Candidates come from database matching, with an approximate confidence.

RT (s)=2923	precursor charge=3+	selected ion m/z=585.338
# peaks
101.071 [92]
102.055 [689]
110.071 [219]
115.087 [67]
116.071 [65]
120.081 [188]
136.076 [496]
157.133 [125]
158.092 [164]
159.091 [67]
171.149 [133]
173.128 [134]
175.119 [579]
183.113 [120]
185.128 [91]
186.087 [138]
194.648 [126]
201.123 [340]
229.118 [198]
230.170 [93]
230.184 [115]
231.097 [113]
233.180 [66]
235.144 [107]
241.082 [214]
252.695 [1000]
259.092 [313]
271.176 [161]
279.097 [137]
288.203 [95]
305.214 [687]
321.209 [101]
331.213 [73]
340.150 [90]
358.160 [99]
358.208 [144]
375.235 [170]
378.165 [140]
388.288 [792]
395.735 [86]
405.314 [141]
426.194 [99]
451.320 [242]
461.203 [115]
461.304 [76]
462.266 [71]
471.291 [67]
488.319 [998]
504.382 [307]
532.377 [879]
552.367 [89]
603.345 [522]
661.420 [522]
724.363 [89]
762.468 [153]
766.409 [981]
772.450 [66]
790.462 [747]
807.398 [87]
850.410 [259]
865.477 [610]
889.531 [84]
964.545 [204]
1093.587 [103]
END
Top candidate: [TMTpro]-KVEEVVYDLSIR
Confidence: 0.50
Alternative assignments: K[TMTpro]VEEVVYDLSIR (0.50)
Positional isomers that this scan does not fully resolve.
Species: Homo sapiens
Neutral mass: 1752.992 Da
Fragment ions (first sequence): 175.119 is y1 +R | 288.203 is y2 +I | 375.235 is y3 +S | 488.319 is y4 +L | 603.345 is y5 +D | 766.409 is y6 +Y | 865.477 is y7 +V | 964.545 is y8 +V | 1093.587 is y9 +E | 532.377 is b2 +[TMTpro]-KV | 661.420 is b3 +E | 331.213 is b3^2 | 790.462 is b4 +E | 395.735 is b4^2 | 889.531 is b5 +V | 158.092 is y1-NH3 | 271.176 is y2-NH3 | 358.208 is y3-NH3 | 471.291 is y4-NH3 | 772.450 is b4-H2O | 405.314 is a1 | 504.382 is a2 | 762.468 is a4 | 173.128 is int LS-CO | 183.113 is int LS-H2O | 201.123 is int LS | 229.118 is int VE | 231.097 is int EE-CO | 241.082 is int EE-H2O | 259.092 is int EE | 279.097 is int YD | 340.150 is int VEE-H2O | 358.160 is int VEE | 378.165 is int VYD | 102.055 is imm. E | 136.076 is imm. Y | 305.214 is whole tag

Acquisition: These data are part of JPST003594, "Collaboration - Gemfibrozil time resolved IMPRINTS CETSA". The specimen is from Homo sapiens. Recorded for this sample: strain: PC3; fraction: 5. The digestion used trypsin. Instrument: Q Exactive (fragmentation by HCD).